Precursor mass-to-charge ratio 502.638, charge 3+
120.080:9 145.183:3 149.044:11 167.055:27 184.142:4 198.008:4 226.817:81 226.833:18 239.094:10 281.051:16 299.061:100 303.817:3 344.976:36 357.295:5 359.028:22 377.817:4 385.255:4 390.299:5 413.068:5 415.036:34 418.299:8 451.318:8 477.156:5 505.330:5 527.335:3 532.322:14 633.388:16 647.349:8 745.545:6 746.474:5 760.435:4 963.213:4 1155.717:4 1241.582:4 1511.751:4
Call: [+304.2071]-ISQILDFPLR
P(correct): 99%
Intensity explained: 16%; Bonds covered: 7 of 9; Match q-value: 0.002; Order not fixed by the main ion series: P8-R10
Peak identities: immonium F (120.080), y3 (385.255), a1 (390.299), b1 (418.299), b2 (505.330), y4 (532.322), b3 (633.388), y5 (647.349), b4 (746.474), y6 (760.435)

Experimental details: Protein cleavage by trypsin. Spectra were acquired on Orbitrap Fusion Lumos.